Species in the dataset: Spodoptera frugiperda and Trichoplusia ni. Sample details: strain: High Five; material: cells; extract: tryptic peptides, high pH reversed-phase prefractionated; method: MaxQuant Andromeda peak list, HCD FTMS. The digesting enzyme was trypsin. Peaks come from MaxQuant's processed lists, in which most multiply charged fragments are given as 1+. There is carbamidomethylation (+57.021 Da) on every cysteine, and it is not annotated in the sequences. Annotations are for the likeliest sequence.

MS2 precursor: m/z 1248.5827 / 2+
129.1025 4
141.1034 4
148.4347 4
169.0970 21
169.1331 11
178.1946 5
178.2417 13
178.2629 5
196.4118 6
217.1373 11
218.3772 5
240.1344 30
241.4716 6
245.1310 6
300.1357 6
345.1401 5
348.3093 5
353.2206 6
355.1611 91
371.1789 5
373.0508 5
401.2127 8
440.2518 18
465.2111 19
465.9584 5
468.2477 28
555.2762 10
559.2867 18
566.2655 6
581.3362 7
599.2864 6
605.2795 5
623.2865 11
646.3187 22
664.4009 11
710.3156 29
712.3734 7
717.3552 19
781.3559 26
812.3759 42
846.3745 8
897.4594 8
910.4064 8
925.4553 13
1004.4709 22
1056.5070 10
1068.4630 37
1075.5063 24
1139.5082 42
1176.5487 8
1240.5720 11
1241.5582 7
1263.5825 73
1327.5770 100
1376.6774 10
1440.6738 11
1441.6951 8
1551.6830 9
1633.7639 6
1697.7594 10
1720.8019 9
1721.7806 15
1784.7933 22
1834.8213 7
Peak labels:
| m/z | ion |
|---|---|
| 465.2111 | y4+ |
| 566.2655 | y5+ |
| 623.2865 | y6+ |
| 710.3156 | y7+ |
| 781.3559 | y8+ |
| 910.4064 | y9+ |
| 1068.4630 | y11+ |
| 1139.5082 | y12+ |
| 1240.5720 | y13+ |
| 1327.5770 | y14+ |
| 1440.6738 | y15+ |
| 1697.7594 | y17+ |
| 1784.7933 | y18+ |
| 245.1310 | b2+ |
| 599.2864 | b6+ |
| 712.3734 | b7+ |
| 1056.5070 | b10+ |
| 129.1025 | y1-H2O+ |
| 401.2127 | y4-CH4SO+ |
| 559.2867 | y6-CH4SO+ |
| 605.2795 | y6-H2O+ |
| 646.3187 | y7-CH4SO+ |
| 717.3552 | y8-CH4SO+ |
| 1004.4709 | y11-CH4SO+ |
| 1075.5063 | y12-CH4SO+ |
| 1176.5487 | y13-CH4SO+ |
| 1263.5825 | y14-CH4SO+ |
| 1376.6774 | y15-CH4SO+ |
| 1551.6830 | y16-NH3+ |
| 1633.7639 | y17-CH4SO+ |
| 1720.8019 | y18-CH4SO+ |
| 217.1373 | a2+ |
| 240.1344 | PAA internal |
| 345.1401 | SEQ internal |
| 355.1611 | PAAD internal |
| 371.1789 | MPAA internal |
| 468.2477 | PAADL internal |
| 555.2762 | PAADLS internal |
Top candidate: IMPAADLSEQISTAGTEASGTGNM(+15.99)K [99%]
Matched intensity: 75%
Bond coverage: 15 of 24
Neutral mass: 2495.151 Da